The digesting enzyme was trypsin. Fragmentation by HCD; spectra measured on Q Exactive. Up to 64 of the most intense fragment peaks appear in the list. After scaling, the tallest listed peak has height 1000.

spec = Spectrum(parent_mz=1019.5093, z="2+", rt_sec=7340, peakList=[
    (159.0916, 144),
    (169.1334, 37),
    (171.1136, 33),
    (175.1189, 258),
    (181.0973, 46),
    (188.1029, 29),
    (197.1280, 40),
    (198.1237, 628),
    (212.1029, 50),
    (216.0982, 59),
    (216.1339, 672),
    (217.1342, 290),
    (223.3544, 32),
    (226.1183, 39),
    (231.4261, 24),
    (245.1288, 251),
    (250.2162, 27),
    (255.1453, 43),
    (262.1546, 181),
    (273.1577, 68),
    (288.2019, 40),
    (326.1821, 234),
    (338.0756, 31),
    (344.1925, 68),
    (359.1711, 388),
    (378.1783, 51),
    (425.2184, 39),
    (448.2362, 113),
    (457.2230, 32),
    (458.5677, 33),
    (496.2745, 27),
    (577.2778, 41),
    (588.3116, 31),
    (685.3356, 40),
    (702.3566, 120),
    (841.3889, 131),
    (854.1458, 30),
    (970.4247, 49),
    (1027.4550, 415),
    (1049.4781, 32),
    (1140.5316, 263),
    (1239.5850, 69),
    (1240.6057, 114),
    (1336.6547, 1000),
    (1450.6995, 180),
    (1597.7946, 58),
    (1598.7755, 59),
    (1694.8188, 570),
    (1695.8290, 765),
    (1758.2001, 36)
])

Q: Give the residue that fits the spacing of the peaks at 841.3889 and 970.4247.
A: The gap comes to 129.0358. The residue that fits is glutamate (E), residue mass 129.0426.

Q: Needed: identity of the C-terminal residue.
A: Arginine, written R.

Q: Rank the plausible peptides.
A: AGSKPFNPVLGETYEC(cam)IR 0.99

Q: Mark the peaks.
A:
1336.65	y11
1695.83	y14 isotope
216.13	internal SK
198.12	internal SK-18
1694.82	y14
1027.46	y8
359.17	internal PFN
217.13	internal PF-28
1140.53	y9
175.12	y1
245.13	internal PF
326.18	b4-18
1450.70	y12
841.39	y6
702.36	b7
448.24	y3
1239.59	y10
273.16	internal GSK
344.19	b4
216.10	b3
1597.79	y13
212.10	internal NP
970.42	y7
255.15	internal GSK-18
577.28	y4
197.13	internal PV
685.34	b7-17
288.20	y2
169.13	internal PV-28
171.11	internal LG
588.31	b6
188.10	a3
496.27	internal PVLGE

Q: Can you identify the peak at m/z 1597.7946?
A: It is y13 at m/z 1597.7946: the last 13 residues (FNPVLGETYECIR), charge 1+.

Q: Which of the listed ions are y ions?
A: y1, y2, y3, y4, y6, y7, y8, y9, y10, y11, y12, y13 and y14.

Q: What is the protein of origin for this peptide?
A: Oxysterol-binding protein-related protein 3 (Osbpl3, Q9DBS9), residues 568 to 585 (other genes whose proteins hold it: 2).